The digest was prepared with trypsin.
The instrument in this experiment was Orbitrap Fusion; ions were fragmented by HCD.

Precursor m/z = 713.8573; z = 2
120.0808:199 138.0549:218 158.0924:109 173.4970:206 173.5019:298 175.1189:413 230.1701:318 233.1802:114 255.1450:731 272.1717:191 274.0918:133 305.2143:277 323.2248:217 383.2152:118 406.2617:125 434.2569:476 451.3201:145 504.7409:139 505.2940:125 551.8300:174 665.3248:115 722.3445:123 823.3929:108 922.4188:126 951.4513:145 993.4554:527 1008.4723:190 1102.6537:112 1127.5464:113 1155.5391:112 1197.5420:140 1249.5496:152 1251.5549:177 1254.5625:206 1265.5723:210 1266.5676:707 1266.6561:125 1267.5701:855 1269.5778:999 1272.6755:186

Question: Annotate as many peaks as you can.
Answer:
m/z 175.1189: y1
m/z 272.1717: y2
m/z 922.4188: y8
m/z 993.4554: y9
m/z 434.2569: b1
m/z 505.2940: b2
m/z 665.3248: b3
m/z 722.3445: b4
m/z 823.3929: b5
m/z 951.4513: b6
m/z 1008.4723: b7
m/z 1155.5391: b8
m/z 158.0924: y1-NH3
m/z 255.1450: y2-NH3
m/z 406.2617: a1
m/z 1127.5464: a8
m/z 120.0808: imm F
m/z 305.2143: tag ion

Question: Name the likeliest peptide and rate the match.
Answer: (tmtpro)-EAC(cam)GTQGFPR
Probability: 0.99

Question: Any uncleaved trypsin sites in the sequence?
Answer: No site was missed.

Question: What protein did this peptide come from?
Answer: Glutamate receptor ionotropic, NMDA 2C (Grin2c, Q00961), residues 1214 to 1223.

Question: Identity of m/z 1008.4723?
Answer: mz=1008.4723; ion=b7; description=the first 7 residues (EACGTQG), charge 1+

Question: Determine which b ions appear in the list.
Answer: b1, b2, b3, b4, b5, b6, b7 and b8.